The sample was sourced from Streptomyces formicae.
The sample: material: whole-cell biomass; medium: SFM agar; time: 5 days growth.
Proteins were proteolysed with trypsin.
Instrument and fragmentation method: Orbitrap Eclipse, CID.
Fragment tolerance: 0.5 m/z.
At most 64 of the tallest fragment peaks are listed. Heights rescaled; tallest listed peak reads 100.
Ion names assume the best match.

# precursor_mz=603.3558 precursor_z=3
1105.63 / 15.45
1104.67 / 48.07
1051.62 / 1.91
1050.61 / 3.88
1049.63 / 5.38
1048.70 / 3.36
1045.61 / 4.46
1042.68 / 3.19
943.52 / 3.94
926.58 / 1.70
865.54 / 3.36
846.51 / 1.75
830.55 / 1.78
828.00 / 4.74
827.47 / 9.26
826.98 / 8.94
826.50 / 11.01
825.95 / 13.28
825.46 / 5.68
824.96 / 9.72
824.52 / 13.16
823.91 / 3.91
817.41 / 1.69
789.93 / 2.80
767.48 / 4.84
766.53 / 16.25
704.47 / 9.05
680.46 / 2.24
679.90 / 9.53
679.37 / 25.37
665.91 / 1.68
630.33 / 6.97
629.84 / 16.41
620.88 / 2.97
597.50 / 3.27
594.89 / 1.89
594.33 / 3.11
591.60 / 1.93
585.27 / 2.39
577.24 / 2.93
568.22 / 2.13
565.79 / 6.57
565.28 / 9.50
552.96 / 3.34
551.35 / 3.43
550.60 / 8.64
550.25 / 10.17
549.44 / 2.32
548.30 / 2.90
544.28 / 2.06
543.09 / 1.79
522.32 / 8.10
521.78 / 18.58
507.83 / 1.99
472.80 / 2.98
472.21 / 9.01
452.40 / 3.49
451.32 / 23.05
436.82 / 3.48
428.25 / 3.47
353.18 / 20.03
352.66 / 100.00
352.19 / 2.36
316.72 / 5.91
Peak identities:
ion	m/z
b4(2+)	352.66
b6(2+)	436.82
y1	451.32
y1+i	452.40
b7(2+)	472.21
b8(2+)	521.78
y2	550.25
y8(2+)	552.96
b9(2+)	565.28
b10(2+) or y10-H2O(2+)	629.84
y3 or b11(2+)	679.37
b4	704.47
y4	766.53
y4+i	767.48
y5	865.54
b7	943.52
b8	1042.68
y8	1104.67
y8+i	1105.63
Suggested sequence: [TMTpro]-RAGDPAAVSEVK[TMTpro]
Estimated confidence: 0.99
Modifications: a TMTpro tag on the N-terminus and a TMTpro tag on K12
Formula: C66[13C]14H136N18[15N]4O24
Theoretical neutral mass: 1807.0449 Da
Precursor mass error: +0.4 ppm
Intensity explained: 60%
Bond coverage: 7 of 11
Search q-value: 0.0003
From protein: Phospholipid/glycerol acyltransferase (KY5_4534, A0A291QD54)
Organism: Streptomyces formicae
Observed mass: 1807.046 Da